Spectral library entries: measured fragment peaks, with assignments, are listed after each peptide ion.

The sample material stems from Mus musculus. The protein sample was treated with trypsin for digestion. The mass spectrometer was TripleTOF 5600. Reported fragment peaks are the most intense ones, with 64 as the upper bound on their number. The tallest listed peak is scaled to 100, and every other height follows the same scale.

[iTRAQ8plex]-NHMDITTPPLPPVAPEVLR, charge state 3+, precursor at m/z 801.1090
110.069 19 immonium H
126.056 7
136.075 7
141.096 8
143.103 9
145.107 13
147.111 10
158.091 7 y1-NH3
160.088 20
169.136 14
175.120 10 y1
195.115 8 PP internal
197.132 10
199.108 7 TP internal
201.182 14
203.184 14
219.194 13
227.091 7
255.088 24
278.663 7 b2^2
305.208 13
308.193 9
323.219 10
365.216 8 PPVA internal
387.271 12 y3
419.256 22 b1
451.315 14
548.363 14
556.297 10
556.318 7 b2
591.313 7 PPVAPE internal
596.333 8 y5-NH3
613.363 17 y5
684.403 21 y6
687.350 8 b3
690.382 8
694.351 8
720.357 7
722.349 20
724.356 8
783.472 12 y7
807.423 8
879.544 17
880.512 10
880.531 37 y8
887.459 8
915.456 10 b5
960.555 12 y9-NH3
977.582 100 y9
978.480 7
998.483 8
998.513 8 b6-H2O
1055.528 16
1073.630 7 y10-NH3
1081.551 11
1090.671 8 y10
1099.544 8
1099.554 26 b7-H2O
1117.552 13 b7
1187.698 14
1187.730 17 y11
1284.766 13 y12
1284.771 20
1424.739 7 b10
ID confidence: confident

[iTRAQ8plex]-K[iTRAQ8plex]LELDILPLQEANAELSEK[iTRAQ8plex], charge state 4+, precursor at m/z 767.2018
110.070 10
136.075 7
141.094 11
143.101 12
145.097 8
147.109 12
159.096 8
160.086 9
171.061 6
183.147 21
186.083 15
197.128 6
201.082 6
201.180 26
211.141 11
219.193 21
221.197 8
240.101 7
258.107 12 QE internal
305.208 14
323.217 10
339.202 20 PLQ internal
405.356 13
425.804 6 b2^2
451.310 20
451.326 8 y1
468.244 9 PLQE internal
490.320 13 b3^2
537.331 6
562.355 6 y2-H2O
580.356 10 y2
603.883 20
604.395 32
653.315 7
660.416 9
660.916 39 b6^2
667.385 30 y3
667.407 11
716.961 7
717.463 36 b7^2
717.987 8
724.374 8
737.506 18 b1
762.383 6
780.471 14 y4
780.504 6
822.533 8 b9^2
891.518 6 y5-H2O
903.534 11
909.522 10 y5
980.558 9 y6
989.563 7
1091.706 8
1092.734 8 b4
1094.600 8 y7
1109.744 6
1207.739 16
1207.747 100 b5
1292.853 12
1320.838 7 b6
1433.886 9
1433.940 16 b7
1530.998 6 b8
2156.277 9
ID confidence: confident

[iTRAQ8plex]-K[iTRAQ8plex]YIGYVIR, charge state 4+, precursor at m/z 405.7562
110.069 16
112.085 12 immonium R-NH3
126.051 11
136.074 100 immonium Y
136.090 10 y2-NH3^2
139.090 11
141.094 26
143.098 25
143.117 10
145.113 16
147.106 18
153.107 38
156.114 10
157.096 14
158.076 13
158.103 13
159.098 18
160.087 79
161.109 10
162.093 18
163.093 10
163.124 17
165.117 11
170.115 11
171.059 14
171.128 10
174.126 13
175.118 60 y1
185.160 10
186.140 12
186.154 12
193.096 27
201.178 42
203.180 18
205.188 18
214.133 10
219.194 37
221.089 22
235.139 10
263.141 10
271.177 23 y2-NH3
288.205 21 y2
304.220 22
305.211 26 tag ion
320.157 14 GYV internal
322.233 22
323.216 19
370.233 12
374.230 10
387.271 14 y3
388.285 14
433.320 11
434.252 17
436.789 17
450.789 19 b2^2
451.310 14
517.328 12
550.328 12 y4
551.349 14
607.344 53
607.364 41 y5
720.437 15 y6
720.474 11
737.502 81 b1
ID confidence: confident

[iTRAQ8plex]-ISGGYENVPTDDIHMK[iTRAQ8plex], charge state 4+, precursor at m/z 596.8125
110.071 50 immonium H
136.076 78 immonium Y
141.094 21
141.105 10
143.100 27
143.111 14
145.104 42
147.111 26
160.089 100
162.098 19
163.113 11
171.113 18
193.109 11
201.184 67
203.184 25
205.193 11
219.195 41
221.195 14
226.085 12
269.109 11
296.128 11
305.211 42 tag ion
317.199 10
323.219 12
332.113 20
360.210 13 y3^2
388.248 18
390.301 14 a1
406.256 19
412.067 10
418.294 70 b1
429.164 62
440.278 31
441.288 21
451.317 51 y1
487.317 13 b2-H2O
501.227 11
505.334 14 b2
514.248 12
553.295 10
554.291 13
562.346 13 b3
582.336 22
591.374 11 a4
619.364 76 b4
619.386 34
645.371 14
651.305 14
719.417 40 y3
739.431 13
754.426 21
754.448 15
758.452 12
758.475 11
782.434 34 b5
859.500 36
911.470 36 b6
987.611 10
1025.500 32
1025.528 51 b7
1044.625 21
1163.703 94
1191.717 17
1260.646 24 y8
ID confidence: confident